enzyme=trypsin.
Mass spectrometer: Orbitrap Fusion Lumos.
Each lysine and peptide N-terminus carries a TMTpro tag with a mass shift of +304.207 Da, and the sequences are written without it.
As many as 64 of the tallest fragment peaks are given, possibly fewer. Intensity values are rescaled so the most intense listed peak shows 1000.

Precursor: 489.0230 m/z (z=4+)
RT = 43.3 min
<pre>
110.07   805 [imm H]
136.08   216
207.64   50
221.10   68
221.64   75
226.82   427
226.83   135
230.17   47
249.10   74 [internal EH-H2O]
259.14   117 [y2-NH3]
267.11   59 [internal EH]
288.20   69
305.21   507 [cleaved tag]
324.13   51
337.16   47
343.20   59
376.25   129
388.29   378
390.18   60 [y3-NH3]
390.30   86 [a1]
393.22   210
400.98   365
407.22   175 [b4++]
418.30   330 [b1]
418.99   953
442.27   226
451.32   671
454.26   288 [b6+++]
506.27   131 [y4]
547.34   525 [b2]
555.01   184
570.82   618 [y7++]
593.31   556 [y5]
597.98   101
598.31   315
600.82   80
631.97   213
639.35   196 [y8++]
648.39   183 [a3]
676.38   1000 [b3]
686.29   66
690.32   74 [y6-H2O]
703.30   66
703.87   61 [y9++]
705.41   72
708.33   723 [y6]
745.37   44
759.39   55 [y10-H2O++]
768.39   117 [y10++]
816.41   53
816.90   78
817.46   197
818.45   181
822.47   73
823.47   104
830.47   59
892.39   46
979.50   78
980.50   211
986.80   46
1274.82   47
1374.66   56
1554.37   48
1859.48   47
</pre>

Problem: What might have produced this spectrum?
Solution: LEEHKDSVMTR
Assignment confidence: almost certain

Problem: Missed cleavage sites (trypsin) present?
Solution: 1 left uncut: after K5.